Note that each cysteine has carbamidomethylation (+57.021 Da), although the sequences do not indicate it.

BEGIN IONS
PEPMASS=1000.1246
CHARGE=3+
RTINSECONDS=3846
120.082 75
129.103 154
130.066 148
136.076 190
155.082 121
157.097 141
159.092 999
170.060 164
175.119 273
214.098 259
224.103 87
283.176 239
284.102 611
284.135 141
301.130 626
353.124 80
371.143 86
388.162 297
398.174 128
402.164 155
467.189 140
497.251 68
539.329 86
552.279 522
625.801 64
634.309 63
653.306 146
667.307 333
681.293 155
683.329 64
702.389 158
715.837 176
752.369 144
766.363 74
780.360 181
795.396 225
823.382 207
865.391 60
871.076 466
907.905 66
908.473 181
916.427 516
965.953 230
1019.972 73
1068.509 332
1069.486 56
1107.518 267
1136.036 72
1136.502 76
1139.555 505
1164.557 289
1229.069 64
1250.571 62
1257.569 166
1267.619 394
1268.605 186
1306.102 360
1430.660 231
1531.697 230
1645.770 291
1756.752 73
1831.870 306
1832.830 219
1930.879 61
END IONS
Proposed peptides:
1. WNSPGEGGPWVWNTYQACLKDTFER, probability 0.99
Mods: only the fixed ones
Mass error: +0.5 ppm
Intensity explained: 74%
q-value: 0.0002
Protein match: Hydroxyproline dehydrogenase (PRODH2, Q9UF12)
Protein positions: 259-283
Order not shown by the fragments: W1-N2, P9-W10, T22-E24
Fragment matches:
120.082 → F immonium
136.076 → Y immonium
155.082 → int. PG
159.092 → W immonium
175.119 → y1
284.102 → b2-NH3
301.130 → b2
388.162 → b3
552.279 → y4
625.801 → y10-NH3^2
634.309 → y10^2
667.307 → y5
683.329 → int. PWVWN
715.837 → y11^2
766.363 → y12^2
795.396 → y6
823.382 → y13^2
871.076 → y22^3
907.905 → y14-NH3^2
908.473 → y7
916.427 → y14^2
965.953 → y15^2
1068.509 → y8
1107.518 → y17^2
1136.036 → y18^2
1139.555 → y9
1164.557 → y19^2
1229.069 → y20^2
1250.571 → y10-NH3
1257.569 → y21^2
1267.619 → y10
1306.102 → y22^2
1430.660 → y11
1531.697 → y12
1645.770 → y13
1831.870 → y14
1930.879 → b17

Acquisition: Sample: Homo sapiens. Conditions of this sample: run type: fraction series; material: kidney cortex biopsy, pooled; fraction: gel slice 14. Protein digestion was performed with trypsin. The experiment used Q Exactive HF as its mass spectrometer.